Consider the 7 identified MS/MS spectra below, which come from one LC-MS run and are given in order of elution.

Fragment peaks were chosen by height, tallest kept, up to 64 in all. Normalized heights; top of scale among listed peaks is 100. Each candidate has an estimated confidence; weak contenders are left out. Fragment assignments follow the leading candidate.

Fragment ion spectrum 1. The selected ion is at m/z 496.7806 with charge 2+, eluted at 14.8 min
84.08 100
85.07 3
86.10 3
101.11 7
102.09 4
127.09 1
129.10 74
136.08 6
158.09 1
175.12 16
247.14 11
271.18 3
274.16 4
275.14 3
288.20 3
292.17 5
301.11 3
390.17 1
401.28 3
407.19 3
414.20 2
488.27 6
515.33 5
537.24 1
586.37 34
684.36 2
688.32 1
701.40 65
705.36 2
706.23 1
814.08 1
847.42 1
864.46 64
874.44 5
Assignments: y1 +R 175.12 | y2 +I 288.20 | y3 +L 401.28 | y4 +N 515.33 | y5 +A 586.37 | y6 +D 701.40 | y7 +Y 864.46 | b2 +KY 292.17 | b3 +D 407.19 | b6 +ANL 705.36 | y1-17 158.09 | y2-17 271.18 | y6-17 684.36 | b2-18 274.16 | b2-17 275.14 | b3-17 390.17 | b6-17 688.32 | a1 101.11 | precursor-17^2 488.27 | DAN internal 301.11 | DANL internal 414.20 | imm. K-17 84.08 | imm. L/I 86.10 | imm. Y 136.08
Best hit: KYDANLIR [0.99]
PTMs: none | Molecular formula: C44H73N13O13 | Matched intensity: 77% | Backbone bonds with an ion: 7 of 7 | Protein: Uncharacterized protein (SMACR_12071, A0A8S8ZY69) | Species: Sordaria macrospora | Order taken from the database: none

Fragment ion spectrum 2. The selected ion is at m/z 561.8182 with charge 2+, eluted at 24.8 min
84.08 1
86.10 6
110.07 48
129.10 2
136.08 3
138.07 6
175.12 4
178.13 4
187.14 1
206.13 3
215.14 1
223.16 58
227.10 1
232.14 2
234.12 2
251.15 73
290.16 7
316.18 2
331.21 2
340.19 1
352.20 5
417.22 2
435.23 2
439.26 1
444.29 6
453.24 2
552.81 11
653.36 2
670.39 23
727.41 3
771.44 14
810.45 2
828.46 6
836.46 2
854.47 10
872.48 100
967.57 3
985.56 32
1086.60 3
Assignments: y1 +R 175.12 | y2 +G 232.14 | y3 +V 331.21 | y4 +L 444.29 | y6 +PE 670.39 | y7 +T 771.44 | y8 +T 872.48 | y9 +L 985.56 | b2 +HL 251.15 | b3 +T 352.20 | b4 +T 453.24 | y6-17 653.36 | y8-18 854.47 | y9-18 967.57 | b4-18 435.23 | a2 223.16 | precursor-18^2 552.81 | LT-28 internal 187.14 | LT internal 215.14 | PE internal 227.10 | PEL internal 340.19 | PELV internal 439.26 | imm. L/I 86.10 | imm. H 110.07
Best hit: HLTTPELVGR [0.99]
PTMs: none | Molecular formula: C49H83N15O15 | Matched intensity: 89% | Backbone bonds with an ion: 8 of 9 | Protein: Acyl-CoA dehydrogenase/oxidase C-terminal domain-containing protein (SMACR_04369, A0A8S8ZDQ1) | Species: Sordaria macrospora | Order taken from the database: P5-E6

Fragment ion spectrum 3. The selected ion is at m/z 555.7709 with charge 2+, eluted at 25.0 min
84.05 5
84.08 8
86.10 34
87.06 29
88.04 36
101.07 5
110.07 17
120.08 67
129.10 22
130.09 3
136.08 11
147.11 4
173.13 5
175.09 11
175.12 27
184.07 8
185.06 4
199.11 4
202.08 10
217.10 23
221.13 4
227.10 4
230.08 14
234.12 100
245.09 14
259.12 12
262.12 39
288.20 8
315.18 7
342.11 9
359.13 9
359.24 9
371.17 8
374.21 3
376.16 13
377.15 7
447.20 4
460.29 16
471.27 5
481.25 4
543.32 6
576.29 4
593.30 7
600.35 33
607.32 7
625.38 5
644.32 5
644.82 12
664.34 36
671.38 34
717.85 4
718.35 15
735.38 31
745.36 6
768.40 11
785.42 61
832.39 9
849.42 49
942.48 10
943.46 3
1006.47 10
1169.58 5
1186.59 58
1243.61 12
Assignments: y1 +R 175.12 | y2 +L 288.20 | y3 +A 359.24 | y4 +T 460.29 | y5 +M(+15.99) 607.32 | y6 +G 664.34 | y7 +A 735.38 | y8 +N 849.42 | b2 +NF 262.12 | b3 +N 376.16 | b4 +A 447.20 | y5-64 543.32 | y6-64 600.35 | y7-64 671.38 | y7-17 718.35 | y8-64 785.42 | y8-17 832.39 | b2-17 245.09 | b3-17 359.13 | a1 87.06 | a2 234.12 | AGM(+15.99)T internal 377.15 | imm. L/I 86.10 | imm. F 120.08
Best hit: NFNAGM(+15.99)TALR [0.99]
PTMs: oxidation on M6 | Molecular formula: C46H75N15O15S | Matched intensity: 62% | Backbone bonds with an ion: 8 of 9 | Protein: Glyoxylate reductase (SMACR_03031, A0A8S8ZVV4) | Species: Sordaria macrospora | Order taken from the database: N1-F2

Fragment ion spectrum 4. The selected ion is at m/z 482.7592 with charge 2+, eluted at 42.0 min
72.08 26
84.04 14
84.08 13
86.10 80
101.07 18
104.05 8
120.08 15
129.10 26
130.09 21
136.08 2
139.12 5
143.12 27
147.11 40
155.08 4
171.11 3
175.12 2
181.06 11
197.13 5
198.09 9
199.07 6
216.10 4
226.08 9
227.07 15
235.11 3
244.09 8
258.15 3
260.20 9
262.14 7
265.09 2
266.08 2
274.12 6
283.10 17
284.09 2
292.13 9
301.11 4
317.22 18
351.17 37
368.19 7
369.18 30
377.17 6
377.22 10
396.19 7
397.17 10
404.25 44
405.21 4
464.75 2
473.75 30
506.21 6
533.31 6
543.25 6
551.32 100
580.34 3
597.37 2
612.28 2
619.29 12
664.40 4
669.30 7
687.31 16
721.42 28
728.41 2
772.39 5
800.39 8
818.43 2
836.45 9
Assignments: y1 +K 147.11 | y2 +L 260.20 | y3 +G 317.22 | y4 +S 404.25 | y5 +F 551.32 | y6 +I 664.40 | y7 +G 721.42 | y8 +D 836.45 | b2 +QD 244.09 | b3 +G 301.11 | y1-18 129.10 | y1-17 130.09 | y5-18 533.31 | b2-18 226.08 | b2-17 227.07 | b3-18 283.10 | b3-17 284.09 | b4-18 396.19 | b4-17 397.17 | b5-18 543.25 | b7-18 687.31 | b8-18 800.39 | a1 101.07 | a2 216.10 | precursor-18^2 473.75 | GI-28 internal 143.12 | GI internal 171.11 | FS internal 235.11 | SGL internal 258.15 | FSG-18 internal 274.12 | FSG internal 292.13 | GIFS internal 405.21 | imm. Q-17 84.04 | imm. K-17 84.08 | imm. L/I 86.10 | imm. F 120.08
Best hit: QDGIFSGLK [0.99]
PTMs: none | Molecular formula: C43H69N11O14 | Matched intensity: 74% | Backbone bonds with an ion: 8 of 8 | Protein: Uncharacterized protein (SMACR_03826, A0A8S8ZLJ8) | Species: Sordaria macrospora | Order taken from the database: none

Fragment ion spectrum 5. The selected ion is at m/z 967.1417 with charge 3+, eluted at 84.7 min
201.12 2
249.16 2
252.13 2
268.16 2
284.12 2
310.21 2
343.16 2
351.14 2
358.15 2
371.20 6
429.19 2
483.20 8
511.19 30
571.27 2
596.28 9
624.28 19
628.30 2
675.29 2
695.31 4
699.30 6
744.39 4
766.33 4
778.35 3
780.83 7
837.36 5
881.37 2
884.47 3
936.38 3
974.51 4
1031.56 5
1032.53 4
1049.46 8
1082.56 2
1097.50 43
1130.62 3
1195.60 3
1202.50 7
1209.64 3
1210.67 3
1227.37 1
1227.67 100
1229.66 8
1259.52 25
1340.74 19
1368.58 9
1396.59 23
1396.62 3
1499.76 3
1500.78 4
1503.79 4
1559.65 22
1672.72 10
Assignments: y3 +SHK 371.20 | y8 884.47 | y9 +F 1031.56 | y10 +V 1130.62 | y11 +P 1227.67 | y12 +I 1340.74 | b4 511.19 | b5 +I 624.28 | b6 +A 695.31 | b8 +GE 881.37 | b11 +SYA 1202.50 | b12 +G 1259.52 | b13 +H 1396.59 | b14 +Y 1559.65 | b15 +I 1672.72 | y11-17 1210.67 | a4 483.20 | a5 596.28 | LS internal 201.12 | IPV internal 310.21 | GHY internal 358.15 | YAGH internal 429.19
Best hit: (-17.03)-QDFHIAGESYAGHYIPVFASEILSHK [0.99]
PTMs: cyclisation to pyroglutamate on the N-terminus | Molecular formula: C135H191N33O39 | Matched intensity: 67% | Backbone bonds with an ion: 13 of 25 | Protein: Carboxypeptidase (SMACR_01911, A0A8S8ZX07) | Species: Sordaria macrospora | Order taken from the database: Q1-H4, G7-E8, S9-A11, A19-L23, S24-K26

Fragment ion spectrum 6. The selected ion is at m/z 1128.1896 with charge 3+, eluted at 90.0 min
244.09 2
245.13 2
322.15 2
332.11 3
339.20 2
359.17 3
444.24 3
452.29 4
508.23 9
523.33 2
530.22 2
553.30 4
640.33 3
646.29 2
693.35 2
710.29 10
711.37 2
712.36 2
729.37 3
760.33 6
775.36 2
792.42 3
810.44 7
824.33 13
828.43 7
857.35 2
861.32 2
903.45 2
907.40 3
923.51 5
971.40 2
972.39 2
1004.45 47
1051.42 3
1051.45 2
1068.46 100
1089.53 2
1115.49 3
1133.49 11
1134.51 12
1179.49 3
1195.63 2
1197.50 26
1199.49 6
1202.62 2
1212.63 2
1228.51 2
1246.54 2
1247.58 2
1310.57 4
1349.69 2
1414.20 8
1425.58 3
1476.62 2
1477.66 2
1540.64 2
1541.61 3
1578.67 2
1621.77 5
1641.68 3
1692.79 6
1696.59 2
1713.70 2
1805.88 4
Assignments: y2 +M(+15.99)R 322.15 | y3 +W 508.23 | y5 +SD 710.29 | y6 +N 824.33 | y7 +F 971.40 | y8 +P 1068.46 | y9 +E 1197.50 | y10 +I 1310.57 | y11 +D 1425.58 | y12 +D 1540.64 | y13 +T 1641.68 | b8 729.37 | b9 +V 828.43 | b13 1212.63 | y3-64 444.24 | y5-64 646.29 | y7-64 907.40 | y8-64 1004.45 | y8-17 1051.42 | y9-64 1133.49 | y9-18 1179.49 | b6-18 553.30 | b7-18 640.33 | b8-18 711.37 | b9-18 810.44 | b10-18 923.51 | NE internal 244.09 | PF internal 245.13 | TDD internal 332.11
Best hit: GLLGTESAVIDGVTNENATDDIEPFNSDWM(+15.99)R [0.90]
PTMs: oxidation on M30 | Molecular formula: C143H220N38O55S | Matched intensity: 73% | Backbone bonds with an ion: 14 of 30 | Protein: D-lactate dehydrogenase (cytochrome) (SMACR_02202, A0A8S8ZRL6) | Species: Sordaria macrospora | Order taken from the database: G1-A8, I10-V13, T14-A18, S27-D28, M30-R31

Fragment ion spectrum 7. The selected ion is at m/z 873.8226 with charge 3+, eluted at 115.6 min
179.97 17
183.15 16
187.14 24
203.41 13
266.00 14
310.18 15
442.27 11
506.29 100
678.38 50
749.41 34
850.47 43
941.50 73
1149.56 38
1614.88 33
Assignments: y2 +YK 310.18 | y4 +PV 506.29 | y6 +AT 678.38 | y7 +A 749.41 | y8 +T 850.47 | b10 1149.56
Best hit: KM(+15.99)YDQLSPLGPILLALTAATPVYK [0.90]
PTMs: oxidation on M2 | Molecular formula: C122H199N27O34S | Matched intensity: 58% | Backbone bonds with an ion: 6 of 23 | Protein: Glutamate--cysteine ligase (SMACR_03225, A0A8S8ZUE6) | Species: Sordaria macrospora | Order taken from the database: K1-G10, P11-L16, A19-T20, P21-V22, Y23-K24

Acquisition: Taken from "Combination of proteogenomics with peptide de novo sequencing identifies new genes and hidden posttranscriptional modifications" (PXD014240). The analysed material came from Sordaria macrospora. Experimental condition: strain: R19027 (wild type); genotype: wild type; genome: PRJNA391581; material: mycelium; time: 7 days; medium: BMM liquid medium; method: trypsin digestion, pH 8. The protease here was trypsin.